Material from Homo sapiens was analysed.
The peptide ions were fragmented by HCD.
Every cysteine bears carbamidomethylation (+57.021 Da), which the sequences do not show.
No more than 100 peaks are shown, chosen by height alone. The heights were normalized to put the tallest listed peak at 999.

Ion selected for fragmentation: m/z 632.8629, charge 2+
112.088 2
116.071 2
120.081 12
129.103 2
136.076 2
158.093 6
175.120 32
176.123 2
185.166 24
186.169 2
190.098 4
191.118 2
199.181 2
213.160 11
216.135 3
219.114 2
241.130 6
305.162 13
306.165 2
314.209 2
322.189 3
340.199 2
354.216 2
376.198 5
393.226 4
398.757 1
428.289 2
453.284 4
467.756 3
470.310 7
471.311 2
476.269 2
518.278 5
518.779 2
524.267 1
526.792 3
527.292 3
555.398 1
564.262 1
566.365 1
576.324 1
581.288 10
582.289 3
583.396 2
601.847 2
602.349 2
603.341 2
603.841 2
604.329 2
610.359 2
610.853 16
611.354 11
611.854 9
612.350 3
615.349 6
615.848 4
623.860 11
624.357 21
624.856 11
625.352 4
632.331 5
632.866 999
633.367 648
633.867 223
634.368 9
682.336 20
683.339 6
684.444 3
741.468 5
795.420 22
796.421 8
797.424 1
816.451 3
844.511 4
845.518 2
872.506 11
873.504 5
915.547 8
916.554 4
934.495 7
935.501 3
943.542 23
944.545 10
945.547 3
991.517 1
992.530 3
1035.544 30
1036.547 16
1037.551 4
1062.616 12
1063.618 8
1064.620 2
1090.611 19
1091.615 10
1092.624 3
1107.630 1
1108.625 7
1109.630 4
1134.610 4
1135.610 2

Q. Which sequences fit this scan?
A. {"[Carbamyl]-LKGKLTGMAFR": "firm"}

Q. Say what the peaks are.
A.
immonium R-NH3: 112.088
immonium F: 120.081
a1: 129.103
y1-NH3: 158.093
y1: 175.120
y1 13C: 176.123
internal AF-CO: 191.118
internal AF: 219.114
y2-NH3: 305.162
y2-NH3 13C: 306.165
y2: 322.189
y3-NH3: 376.198
y3: 393.226
b4-NH3: 453.284
b4: 470.310
b4 13C: 471.311
y4: 524.267
a5: 555.398
y5-NH3: 564.262
b5-NH3: 566.365
y5: 581.288
y5 13C: 582.289
b5: 583.396
parent-H2O^2: 623.860
parent-NH3^2: 624.357
parent-NH3^2 13C: 624.856
parent^2: 632.866
parent^2 13C: 633.367
parent^2 13C2: 633.867
parent^2 13C3: 634.368
y6: 682.336
y6 13C: 683.339
b6: 684.444
b7: 741.468
y7: 795.420
y7 13C: 796.421
y7 13C2: 797.424
a8: 844.511
a8 13C: 845.518
b8: 872.506
b8 13C: 873.504
a9: 915.547
a9 13C: 916.554
b9: 943.542
b9 13C: 944.545
b9 13C2: 945.547
a10: 1062.616
a10 13C: 1063.618
a10 13C2: 1064.620
b10: 1090.611
b10 13C: 1091.615
b10 13C2: 1092.624
y10: 1108.625
y10 13C: 1109.630

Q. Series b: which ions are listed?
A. b4, b5, b6, b7, b8, b9 and b10.

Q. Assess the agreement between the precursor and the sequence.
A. Error in ppm: -0.7 (calculated m/z 632.8634).